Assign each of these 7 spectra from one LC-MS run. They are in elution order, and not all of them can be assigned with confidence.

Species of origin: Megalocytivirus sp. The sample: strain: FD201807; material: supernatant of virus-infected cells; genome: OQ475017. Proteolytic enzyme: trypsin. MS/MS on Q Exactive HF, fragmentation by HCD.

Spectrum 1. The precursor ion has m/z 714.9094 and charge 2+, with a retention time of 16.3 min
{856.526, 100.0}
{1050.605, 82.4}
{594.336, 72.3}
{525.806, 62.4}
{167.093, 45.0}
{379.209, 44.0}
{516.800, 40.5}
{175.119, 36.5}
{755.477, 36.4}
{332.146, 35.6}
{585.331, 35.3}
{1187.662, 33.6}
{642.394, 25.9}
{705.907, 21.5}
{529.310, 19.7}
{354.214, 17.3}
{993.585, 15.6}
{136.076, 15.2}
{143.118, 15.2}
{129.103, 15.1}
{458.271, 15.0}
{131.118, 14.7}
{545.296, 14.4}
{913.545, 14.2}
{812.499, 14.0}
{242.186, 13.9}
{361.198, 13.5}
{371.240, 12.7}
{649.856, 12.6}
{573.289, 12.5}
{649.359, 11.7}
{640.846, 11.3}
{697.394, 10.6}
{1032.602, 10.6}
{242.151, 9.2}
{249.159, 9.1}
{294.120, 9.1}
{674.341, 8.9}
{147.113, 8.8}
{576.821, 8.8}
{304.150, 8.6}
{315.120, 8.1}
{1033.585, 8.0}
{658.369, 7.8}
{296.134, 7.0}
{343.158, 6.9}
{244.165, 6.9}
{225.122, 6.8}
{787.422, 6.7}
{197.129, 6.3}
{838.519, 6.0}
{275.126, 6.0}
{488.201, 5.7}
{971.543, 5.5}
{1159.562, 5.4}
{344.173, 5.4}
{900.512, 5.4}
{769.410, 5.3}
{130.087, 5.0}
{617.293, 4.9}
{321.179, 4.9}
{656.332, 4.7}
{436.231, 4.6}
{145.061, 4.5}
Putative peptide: IQHH(cam)TLLASPVR - 0.75
Identified fragments: y1 (175.119); y3 (371.240); y4 (458.271); y5 (529.310); y6 (642.394); y7 (755.477); y8 (856.526); y9 (1050.605); y9(2+) (525.806); y10 (1187.662); y10(2+) (594.336); y11(2+) (658.369); b2 (242.151); b3 (379.209); b4 (573.289); b5 (674.341); b6 (787.422); b7 (900.512); b8 (971.543); y3-NH3 (354.214); y8-H2O (838.519); y9-H2O (1032.602); y9-NH3 (1033.585); y9-H2O(2+) (516.800); y10-H2O(2+) (585.331); y11-H2O(2+) (649.359); y11-NH3(2+) (649.856); b2-NH3 (225.122); b3-H2O (361.198); b5-H2O (656.332); b6-H2O (769.410); a4 (545.296); prec-H2O(2+) (705.907); int(PV) (197.129); int(H(cam)T) (296.134); int(HH(cam)-CO) (304.150); int(HH(cam)) (332.146)

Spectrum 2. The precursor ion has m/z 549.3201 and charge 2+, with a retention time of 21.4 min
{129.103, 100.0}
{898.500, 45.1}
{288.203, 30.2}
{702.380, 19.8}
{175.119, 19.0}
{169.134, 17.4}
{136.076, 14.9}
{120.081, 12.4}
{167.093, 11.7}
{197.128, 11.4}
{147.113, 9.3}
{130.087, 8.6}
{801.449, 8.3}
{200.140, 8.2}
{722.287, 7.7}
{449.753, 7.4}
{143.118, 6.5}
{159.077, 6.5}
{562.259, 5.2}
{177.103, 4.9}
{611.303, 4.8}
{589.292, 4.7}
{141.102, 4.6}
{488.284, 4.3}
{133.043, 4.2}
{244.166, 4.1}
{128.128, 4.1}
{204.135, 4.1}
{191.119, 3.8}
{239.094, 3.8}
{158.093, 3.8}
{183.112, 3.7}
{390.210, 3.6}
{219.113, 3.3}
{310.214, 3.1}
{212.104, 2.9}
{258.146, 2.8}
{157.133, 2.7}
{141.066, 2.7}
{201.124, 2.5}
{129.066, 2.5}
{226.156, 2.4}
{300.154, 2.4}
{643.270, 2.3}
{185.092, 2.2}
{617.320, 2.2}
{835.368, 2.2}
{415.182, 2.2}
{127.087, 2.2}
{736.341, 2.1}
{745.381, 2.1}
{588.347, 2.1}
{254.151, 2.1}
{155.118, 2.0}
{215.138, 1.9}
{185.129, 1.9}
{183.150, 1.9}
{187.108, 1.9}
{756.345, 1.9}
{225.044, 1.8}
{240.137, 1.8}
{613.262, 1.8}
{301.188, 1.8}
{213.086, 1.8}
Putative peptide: AKPVLED(cam)LR - 0.45 or AKPVLE(cam)DLR - 0.30
The peaks do not settle the modification site.
Identified fragments, assuming the first: y1 (175.119); y2 (288.203); y4 (589.292); y5 (702.380); y6 (801.449); y7 (898.500); y7(2+) (449.753); b2 (200.140); y1-NH3 (158.093); b2-NH3 (183.112); int(PVL) (310.214); int(LED(cam)) (415.182); int(PVLED(cam)) (611.303)

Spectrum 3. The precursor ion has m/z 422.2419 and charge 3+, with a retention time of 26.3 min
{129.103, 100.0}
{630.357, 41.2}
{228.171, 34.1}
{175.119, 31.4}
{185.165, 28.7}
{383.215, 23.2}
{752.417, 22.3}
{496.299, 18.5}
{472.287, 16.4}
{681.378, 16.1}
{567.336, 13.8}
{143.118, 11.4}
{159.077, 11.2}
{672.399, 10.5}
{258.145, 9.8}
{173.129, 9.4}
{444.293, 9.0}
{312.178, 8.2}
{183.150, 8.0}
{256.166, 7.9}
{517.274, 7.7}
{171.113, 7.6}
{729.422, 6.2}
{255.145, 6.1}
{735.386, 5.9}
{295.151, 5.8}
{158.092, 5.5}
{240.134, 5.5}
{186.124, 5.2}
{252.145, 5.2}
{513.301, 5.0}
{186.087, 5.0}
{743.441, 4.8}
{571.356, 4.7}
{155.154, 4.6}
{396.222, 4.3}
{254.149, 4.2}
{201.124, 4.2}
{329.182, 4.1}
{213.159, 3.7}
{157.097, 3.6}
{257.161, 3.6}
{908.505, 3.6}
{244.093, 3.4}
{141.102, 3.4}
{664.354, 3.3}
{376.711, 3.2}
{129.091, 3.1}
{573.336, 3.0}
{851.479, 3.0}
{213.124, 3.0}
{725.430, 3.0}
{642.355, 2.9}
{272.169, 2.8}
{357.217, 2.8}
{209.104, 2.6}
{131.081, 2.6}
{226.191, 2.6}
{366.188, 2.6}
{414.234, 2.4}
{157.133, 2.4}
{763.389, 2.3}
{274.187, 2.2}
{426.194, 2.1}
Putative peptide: (cam)-VVTGVANALAHR - 0.90
Calculated monoisotopic mass: 1263.7048 Da
From protein: Hemoglobin fetal subunit beta (P02081)
Identified fragments: y1 (175.119); y2 (312.178); y3 (383.215); y4 (496.299); y5 (567.336); y6 (681.378); y7 (752.417); y7(2+) (376.711); y8 (851.479); y9 (908.505); b1 (157.097); b2 (256.166); b3 (357.217); b4 (414.234); b5 (513.301); y1-NH3 (158.092); y2-NH3 (295.151); y3-NH3 (366.188); y6-NH3 (664.354); y7-NH3 (735.386); b4-H2O (396.222); a1 (129.103); a2 (228.171); int(TG-CO) (131.081); int(VA-CO) (143.118); int(TG) (159.077); int(VA) (171.113); int(VT-CO) (173.129); int(AN) (186.087); int(VT) (201.124); int(AH) (209.104); int(VTG-H2O) (240.134); int(VTG) (258.145); int(TGVA) (329.182)

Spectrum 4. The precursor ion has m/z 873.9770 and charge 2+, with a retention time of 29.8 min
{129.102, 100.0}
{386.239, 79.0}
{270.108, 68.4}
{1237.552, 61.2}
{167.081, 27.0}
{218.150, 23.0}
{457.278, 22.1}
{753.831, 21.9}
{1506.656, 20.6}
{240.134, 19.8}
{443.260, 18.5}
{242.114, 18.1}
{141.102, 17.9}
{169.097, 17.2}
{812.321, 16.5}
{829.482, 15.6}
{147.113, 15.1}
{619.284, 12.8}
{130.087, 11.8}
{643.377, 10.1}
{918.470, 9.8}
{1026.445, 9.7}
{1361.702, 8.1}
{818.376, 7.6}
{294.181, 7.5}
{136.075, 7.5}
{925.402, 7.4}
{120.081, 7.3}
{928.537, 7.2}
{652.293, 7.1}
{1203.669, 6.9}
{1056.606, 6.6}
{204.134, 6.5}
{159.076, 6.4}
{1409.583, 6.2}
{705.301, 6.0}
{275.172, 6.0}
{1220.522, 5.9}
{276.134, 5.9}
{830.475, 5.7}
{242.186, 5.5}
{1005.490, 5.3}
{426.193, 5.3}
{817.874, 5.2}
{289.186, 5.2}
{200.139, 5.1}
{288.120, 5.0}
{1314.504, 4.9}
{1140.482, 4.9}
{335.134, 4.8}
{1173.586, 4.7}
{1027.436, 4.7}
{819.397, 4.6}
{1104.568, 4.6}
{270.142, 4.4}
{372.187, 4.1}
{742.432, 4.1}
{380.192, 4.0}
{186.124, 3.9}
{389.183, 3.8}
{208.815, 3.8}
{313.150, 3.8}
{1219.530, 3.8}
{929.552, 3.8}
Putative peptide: KTE(cam)QFQVSVSVAPAAK - 0.30 or K(cam)TEQFQVSVSVAPAAK - 0.20 or (cam)-KTEQFQVSVSVAPAAK - 0.20
The peaks do not settle the modification site.
Identified fragments, assuming the first: y1 (147.113); y2 (218.150); y3 (289.186); y4 (386.239); y5 (457.278); y7 (643.377); y9 (829.482); y10 (928.537); y11 (1056.606); y12 (1203.669); b6 (819.397); b7 (918.470); b8 (1005.490); b9 (1104.568); b12 (1361.702); y1-H2O (129.102); y1-NH3 (130.087); y2-H2O (200.139); b10-H2O (1173.586); int(APA) (240.134); F immonium (120.081)

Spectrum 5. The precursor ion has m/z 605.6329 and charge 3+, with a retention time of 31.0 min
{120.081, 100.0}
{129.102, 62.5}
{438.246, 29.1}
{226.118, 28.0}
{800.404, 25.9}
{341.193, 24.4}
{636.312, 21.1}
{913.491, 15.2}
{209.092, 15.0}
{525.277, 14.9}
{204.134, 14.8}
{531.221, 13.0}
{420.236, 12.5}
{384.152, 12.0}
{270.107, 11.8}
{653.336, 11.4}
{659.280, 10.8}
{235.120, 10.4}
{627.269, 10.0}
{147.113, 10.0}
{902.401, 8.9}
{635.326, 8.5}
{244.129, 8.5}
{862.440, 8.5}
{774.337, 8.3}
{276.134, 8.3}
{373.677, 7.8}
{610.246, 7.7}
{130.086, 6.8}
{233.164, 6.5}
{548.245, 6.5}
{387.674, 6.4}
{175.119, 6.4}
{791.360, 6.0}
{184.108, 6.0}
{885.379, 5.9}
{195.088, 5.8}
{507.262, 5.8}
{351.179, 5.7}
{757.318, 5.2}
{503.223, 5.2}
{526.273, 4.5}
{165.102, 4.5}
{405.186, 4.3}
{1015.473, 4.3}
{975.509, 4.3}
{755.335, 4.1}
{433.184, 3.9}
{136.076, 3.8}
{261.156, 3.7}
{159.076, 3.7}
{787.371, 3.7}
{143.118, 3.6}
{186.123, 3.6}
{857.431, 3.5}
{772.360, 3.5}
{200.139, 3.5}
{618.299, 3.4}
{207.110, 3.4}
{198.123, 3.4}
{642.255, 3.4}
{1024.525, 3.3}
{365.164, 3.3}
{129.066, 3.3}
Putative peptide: DKPD(cam)NFQLFQSPHGK - 0.65
Identified fragments: y1 (147.113); y2 (204.134); y3 (341.193); y4 (438.246); y5 (525.277); y6 (653.336); y7 (800.404); y8 (913.491); b2 (244.129); b5 (627.269); b6 (774.337); b6(2+) (387.674); b7 (902.401); y1-H2O (129.102); y1-NH3 (130.086); y2-H2O (186.123); y4-H2O (420.236); y5-H2O (507.262); y6-H2O (635.326); y6-NH3 (636.312); y9-NH3 (1024.525); b2-H2O (226.118); b5-NH3 (610.246); b6-NH3 (757.318); b7-NH3 (885.379); int(HG) (195.088); int(PH) (235.120); int(PD(cam)) (270.107); int(FQ) (276.134); int(PD(cam)N) (384.152); int(PD(cam)NF) (531.221); int(PD(cam)NFQ) (659.280); int(PD(cam)NFQL) (772.360); F immonium (120.081)

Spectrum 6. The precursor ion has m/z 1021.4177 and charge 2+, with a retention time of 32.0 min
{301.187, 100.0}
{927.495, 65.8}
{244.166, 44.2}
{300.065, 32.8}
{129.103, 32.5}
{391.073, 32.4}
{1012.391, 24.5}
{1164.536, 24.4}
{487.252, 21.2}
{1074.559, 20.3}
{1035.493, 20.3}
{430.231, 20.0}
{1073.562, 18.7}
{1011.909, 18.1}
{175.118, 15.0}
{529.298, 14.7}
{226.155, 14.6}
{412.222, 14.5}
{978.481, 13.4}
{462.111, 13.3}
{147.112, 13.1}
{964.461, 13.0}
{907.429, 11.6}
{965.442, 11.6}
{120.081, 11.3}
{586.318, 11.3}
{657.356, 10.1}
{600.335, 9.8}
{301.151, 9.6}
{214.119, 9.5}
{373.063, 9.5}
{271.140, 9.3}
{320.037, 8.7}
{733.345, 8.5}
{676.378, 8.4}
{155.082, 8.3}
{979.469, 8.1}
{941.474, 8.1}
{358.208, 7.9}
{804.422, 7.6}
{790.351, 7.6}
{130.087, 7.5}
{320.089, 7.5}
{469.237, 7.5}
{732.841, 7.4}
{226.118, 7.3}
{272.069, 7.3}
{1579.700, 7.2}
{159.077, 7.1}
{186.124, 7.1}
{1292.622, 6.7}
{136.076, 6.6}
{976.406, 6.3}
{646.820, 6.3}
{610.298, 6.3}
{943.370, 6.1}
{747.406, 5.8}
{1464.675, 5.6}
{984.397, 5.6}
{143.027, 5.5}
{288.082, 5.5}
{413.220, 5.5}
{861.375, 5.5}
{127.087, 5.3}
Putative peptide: C(cam)C(cam)AADDK(glut)EAC(cam)FAVEGPK - 0.80
Identified fragments: y1 (147.112); y2 (244.166); y3 (301.187); y4 (430.231); y5 (529.298); y6 (600.335); y7 (747.406); y8 (907.429); y9 (978.481); y12 (1464.675); y12(2+) (732.841); y13 (1579.700); y13(2+) (790.351); y15(2+) (861.375); y1-H2O (129.103); y1-NH3 (130.087); y2-H2O (226.155); y4-H2O (412.222); F immonium (120.081); y12(2+)+i (733.345)

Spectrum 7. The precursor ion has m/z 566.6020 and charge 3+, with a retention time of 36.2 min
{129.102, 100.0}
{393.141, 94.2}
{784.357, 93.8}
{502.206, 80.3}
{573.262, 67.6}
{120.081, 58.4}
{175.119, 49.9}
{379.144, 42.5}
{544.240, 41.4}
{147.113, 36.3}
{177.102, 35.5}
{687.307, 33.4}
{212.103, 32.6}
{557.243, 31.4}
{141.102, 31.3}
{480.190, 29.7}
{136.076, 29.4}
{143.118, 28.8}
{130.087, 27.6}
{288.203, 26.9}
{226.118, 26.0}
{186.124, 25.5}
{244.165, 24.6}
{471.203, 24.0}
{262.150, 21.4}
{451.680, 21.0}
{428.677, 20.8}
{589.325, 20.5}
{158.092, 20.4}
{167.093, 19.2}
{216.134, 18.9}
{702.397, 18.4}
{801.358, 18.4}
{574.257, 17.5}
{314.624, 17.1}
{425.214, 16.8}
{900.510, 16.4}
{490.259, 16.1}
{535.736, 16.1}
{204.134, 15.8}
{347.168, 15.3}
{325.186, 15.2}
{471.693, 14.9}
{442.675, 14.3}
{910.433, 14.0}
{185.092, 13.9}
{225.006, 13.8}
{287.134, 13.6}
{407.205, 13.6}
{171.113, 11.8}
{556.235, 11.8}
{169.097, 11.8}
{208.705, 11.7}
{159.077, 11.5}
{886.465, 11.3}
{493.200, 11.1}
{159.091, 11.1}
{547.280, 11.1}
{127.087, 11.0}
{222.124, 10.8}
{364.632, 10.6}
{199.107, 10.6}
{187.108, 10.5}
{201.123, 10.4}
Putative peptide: HSTVFDNLPNPED(cam)R - 0.70
Identified fragments: y1 (175.119); y2 (347.168); y4 (573.262); y4(2+) (287.134); y6 (784.357); b4 (425.214); b6 (687.307); b7 (801.358); y1-NH3 (158.092); y4-NH3 (556.235); b4-H2O (407.205); int(NLP) (325.186); F immonium (120.081)